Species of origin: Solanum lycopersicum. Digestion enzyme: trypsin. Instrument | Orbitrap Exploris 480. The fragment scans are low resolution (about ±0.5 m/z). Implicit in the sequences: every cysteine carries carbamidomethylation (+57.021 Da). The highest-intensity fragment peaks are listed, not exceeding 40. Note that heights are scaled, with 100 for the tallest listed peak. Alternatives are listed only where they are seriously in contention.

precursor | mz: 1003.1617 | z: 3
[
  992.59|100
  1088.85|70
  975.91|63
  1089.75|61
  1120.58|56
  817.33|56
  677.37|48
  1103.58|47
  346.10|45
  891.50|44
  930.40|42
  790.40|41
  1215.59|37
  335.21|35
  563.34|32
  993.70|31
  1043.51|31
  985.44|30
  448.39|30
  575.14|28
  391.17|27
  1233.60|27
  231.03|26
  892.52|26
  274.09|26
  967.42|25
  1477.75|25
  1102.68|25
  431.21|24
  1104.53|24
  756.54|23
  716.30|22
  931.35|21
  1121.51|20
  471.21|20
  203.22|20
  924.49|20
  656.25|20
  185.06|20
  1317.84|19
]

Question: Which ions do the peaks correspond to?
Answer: b2 185.06, y3 335.21, y4-NH3 431.21, y4 448.39, y5 563.34, b5 575.14, y6 677.37, y7 790.40, b7 817.33, y8 891.50, y8 13C 892.52, b8 930.40, b8 13C 931.35, y9 992.59, y9 13C 993.70, b9 1043.51, y10-H2O 1102.68, y10-NH3 1103.58, y10-NH3 13C 1104.53, y10 1120.58, y10 13C 1121.51, b11 1215.59, y11 1233.60, y13 1477.75

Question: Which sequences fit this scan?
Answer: ALDDCIELLGDTTIDELQTTLNDLSTK, 0.99

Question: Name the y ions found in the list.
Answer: y3, y4, y5, y6, y7, y8, y9, y10, y11 and y13.

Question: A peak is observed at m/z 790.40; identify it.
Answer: m/z: 790.40 | Ion: y7 | Description: the last 7 residues (LNDLSTK), charge 1+

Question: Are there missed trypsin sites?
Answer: Missed cleavages: none.